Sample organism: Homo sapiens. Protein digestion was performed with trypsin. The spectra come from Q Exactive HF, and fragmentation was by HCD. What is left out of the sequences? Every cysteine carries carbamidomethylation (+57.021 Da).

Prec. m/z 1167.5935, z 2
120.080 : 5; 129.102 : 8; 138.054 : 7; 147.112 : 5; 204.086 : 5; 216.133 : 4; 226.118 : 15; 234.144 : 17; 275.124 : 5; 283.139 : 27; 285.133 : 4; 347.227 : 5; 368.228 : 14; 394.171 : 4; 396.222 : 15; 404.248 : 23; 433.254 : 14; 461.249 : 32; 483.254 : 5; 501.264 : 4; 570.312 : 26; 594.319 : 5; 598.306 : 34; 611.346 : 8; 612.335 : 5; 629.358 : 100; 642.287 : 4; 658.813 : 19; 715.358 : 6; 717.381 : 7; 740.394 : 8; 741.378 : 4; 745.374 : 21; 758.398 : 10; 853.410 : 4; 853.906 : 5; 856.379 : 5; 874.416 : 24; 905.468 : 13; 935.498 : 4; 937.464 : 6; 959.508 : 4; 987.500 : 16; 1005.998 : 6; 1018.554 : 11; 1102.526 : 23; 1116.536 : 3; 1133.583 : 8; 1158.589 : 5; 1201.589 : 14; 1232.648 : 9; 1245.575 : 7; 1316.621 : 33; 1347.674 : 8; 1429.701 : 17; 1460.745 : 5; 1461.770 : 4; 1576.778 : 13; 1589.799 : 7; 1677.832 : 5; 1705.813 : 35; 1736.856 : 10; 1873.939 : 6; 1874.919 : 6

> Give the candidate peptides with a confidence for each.
(pyro)-QLVHHFEIDVDIFEPQGISK (99%)

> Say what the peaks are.
y6+ 629.358, b14+ 1705.813, b5+ 598.306, b11+ 1316.621, b4+ 461.249, int PQG 283.139, a5+ 570.312, b7+ 874.416, b9+ 1102.526, y4+ 404.248, b6+ 745.374, b11++ 658.813, y2+ 234.144, b12+ 1429.701, b8+ 987.500, int PQ 226.118, int PQGI 396.222, b10+ 1201.589, a4+ 433.254, y8+ 905.468, b13+ 1576.778, y9+ 1018.554, y15+ 1736.856, y7+ 758.398, y11+ 1232.648, y12+ 1347.674, y7-H2O+ 740.394, y6-H2O+ 611.346, y10+ 1133.583, y1-H2O+ 129.102, y14+ 1589.799, a6+ 717.381, y16+ 1873.939, y16++ 937.464, b12++ 715.358, y17++ 1005.998, imm(F) 120.080, y3+ 347.227, y1+ 147.112, y13+ 1460.745, precursor-H2O++ 1158.589, int PQGIS 483.254, y6-NH3+ 612.335, int HH 275.124, b14++ isotope 853.906, int HF 285.133, a8+ 959.508, y7-NH3+ 741.378, y2-H2O+ 216.133, b14++ 853.410

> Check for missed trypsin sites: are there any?
No missed sites.

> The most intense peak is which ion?
The annotation at m/z 629.358 is y6+, which stands for the last 6 residues (PQGISK), charge 1+.

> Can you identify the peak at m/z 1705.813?
m/z 1705.813 = b14+; the first 14 residues (QLVHHFEIDVDIFE), charge 1+.

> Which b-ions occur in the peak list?
b4, b5, b6, b7, b8, b9, b10, b11, b12, b13 and b14.